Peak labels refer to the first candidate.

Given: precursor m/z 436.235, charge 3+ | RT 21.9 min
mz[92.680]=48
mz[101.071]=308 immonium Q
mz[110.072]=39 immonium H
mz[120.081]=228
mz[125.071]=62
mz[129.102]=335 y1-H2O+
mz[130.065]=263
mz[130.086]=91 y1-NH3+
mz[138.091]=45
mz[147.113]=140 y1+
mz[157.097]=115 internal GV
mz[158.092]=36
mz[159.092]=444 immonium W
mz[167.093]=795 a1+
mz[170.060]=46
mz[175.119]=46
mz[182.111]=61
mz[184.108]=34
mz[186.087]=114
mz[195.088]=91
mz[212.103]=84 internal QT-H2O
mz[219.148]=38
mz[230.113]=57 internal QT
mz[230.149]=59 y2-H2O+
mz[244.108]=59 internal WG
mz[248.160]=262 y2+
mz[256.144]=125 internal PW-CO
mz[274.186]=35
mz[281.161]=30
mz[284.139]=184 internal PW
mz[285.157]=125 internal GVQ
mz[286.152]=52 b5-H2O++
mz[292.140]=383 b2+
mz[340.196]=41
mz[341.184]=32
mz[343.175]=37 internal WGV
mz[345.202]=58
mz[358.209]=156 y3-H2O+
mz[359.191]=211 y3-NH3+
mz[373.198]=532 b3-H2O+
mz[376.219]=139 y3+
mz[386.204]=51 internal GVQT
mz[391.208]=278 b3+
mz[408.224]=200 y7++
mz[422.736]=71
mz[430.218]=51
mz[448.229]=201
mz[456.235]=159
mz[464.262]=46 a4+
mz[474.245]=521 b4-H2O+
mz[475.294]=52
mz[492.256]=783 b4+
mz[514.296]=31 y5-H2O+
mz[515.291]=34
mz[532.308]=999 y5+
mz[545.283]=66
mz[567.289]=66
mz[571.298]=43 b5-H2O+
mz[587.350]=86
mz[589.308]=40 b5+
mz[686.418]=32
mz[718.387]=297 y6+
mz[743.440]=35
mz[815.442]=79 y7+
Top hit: H(+57.02)PVTPWGVQTK (low, 45%); alternatively (+57.02)-HPVTPWGVQTK (low, 45%)
The peaks do not settle the modification site.

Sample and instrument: Peptides were produced with trypsin as the protease. Peptides were fragmented with HCD.